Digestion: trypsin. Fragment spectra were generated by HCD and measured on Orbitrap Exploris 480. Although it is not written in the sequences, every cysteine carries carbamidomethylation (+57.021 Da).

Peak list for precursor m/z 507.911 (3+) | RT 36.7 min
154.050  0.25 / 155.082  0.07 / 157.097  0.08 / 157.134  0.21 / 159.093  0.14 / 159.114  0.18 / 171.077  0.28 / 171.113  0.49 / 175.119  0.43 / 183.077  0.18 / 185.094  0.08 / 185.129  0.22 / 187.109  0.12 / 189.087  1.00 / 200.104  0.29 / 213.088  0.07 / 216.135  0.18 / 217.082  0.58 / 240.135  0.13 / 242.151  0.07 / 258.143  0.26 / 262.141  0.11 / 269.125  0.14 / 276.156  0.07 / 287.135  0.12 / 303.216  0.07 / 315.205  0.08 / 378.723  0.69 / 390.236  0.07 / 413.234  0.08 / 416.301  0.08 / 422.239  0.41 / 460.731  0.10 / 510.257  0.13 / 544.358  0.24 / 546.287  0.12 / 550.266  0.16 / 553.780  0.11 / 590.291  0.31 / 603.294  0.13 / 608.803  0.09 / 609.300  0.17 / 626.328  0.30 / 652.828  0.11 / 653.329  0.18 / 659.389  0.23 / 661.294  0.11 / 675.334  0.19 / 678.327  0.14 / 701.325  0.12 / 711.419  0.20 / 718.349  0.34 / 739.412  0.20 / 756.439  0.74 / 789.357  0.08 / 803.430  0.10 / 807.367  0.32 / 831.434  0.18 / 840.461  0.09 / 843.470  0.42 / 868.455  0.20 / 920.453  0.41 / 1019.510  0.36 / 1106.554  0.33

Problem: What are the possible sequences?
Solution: SEAQSVLEQCKDK
Confidence: very strong
Other contenders: none in contention

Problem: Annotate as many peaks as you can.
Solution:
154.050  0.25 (n/a) / 155.082  0.07 (n/a) / 157.097  0.08 (n/a) / 157.134  0.21 (n/a) / 159.093  0.14 (n/a) / 159.114  0.18 (n/a) / 171.077  0.28 (n/a) / 171.113  0.49 (n/a) / 175.119  0.43 (n/a) / 183.077  0.18 (n/a) / 185.094  0.08 (n/a) / 185.129  0.22 (n/a) / 187.109  0.12 (y3-17(2+)) / 189.087  1.00 (a2) / 200.104  0.29 (n/a) / 213.088  0.07 (n/a) / 216.135  0.18 (n/a) / 217.082  0.58 (b2) / 240.135  0.13 (n/a) / 242.151  0.07 (n/a) / 258.143  0.26 (n/a) / 262.141  0.11 (y2) / 269.125  0.14 (int. AQS-18) / 276.156  0.07 (n/a) / 287.135  0.12 (int. AQS) / 303.216  0.07 (n/a) / 315.205  0.08 (n/a) / 378.723  0.69 (n/a) / 390.236  0.07 (y3) / 413.234  0.08 (n/a) / 416.301  0.08 (n/a) / 422.239  0.41 (n/a) / 460.731  0.10 (y7(2+)) / 510.257  0.13 (n/a) / 544.358  0.24 (n/a) / 546.287  0.12 (n/a) / 550.266  0.16 (y4) / 553.780  0.11 (y9(2+)) / 590.291  0.31 (n/a) / 603.294  0.13 (n/a) / 608.803  0.09 (y10-18(2+)) / 609.300  0.17 (y10-17(2+)) / 626.328  0.30 (n/a) / 652.828  0.11 (n/a) / 653.329  0.18 (y11(2+)) / 659.389  0.23 (n/a) / 661.294  0.11 (y5-17) / 675.334  0.19 (n/a) / 678.327  0.14 (y5) / 701.325  0.12 (n/a) / 711.419  0.20 (n/a) / 718.349  0.34 (n/a) / 739.412  0.20 (n/a) / 756.439  0.74 (n/a) / 789.357  0.08 (y6-18) / 803.430  0.10 (n/a) / 807.367  0.32 (y6) / 831.434  0.18 (n/a) / 840.461  0.09 (n/a) / 843.470  0.42 (n/a) / 868.455  0.20 (n/a) / 920.453  0.41 (y7) / 1019.510  0.36 (n/a) / 1106.554  0.33 (y9)

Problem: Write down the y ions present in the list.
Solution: y2, y3, y4, y5, y6, y7, y9 and y11.

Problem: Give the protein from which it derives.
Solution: Antennal binding protein (100134928, Q2F5L4), residues 102 to 114.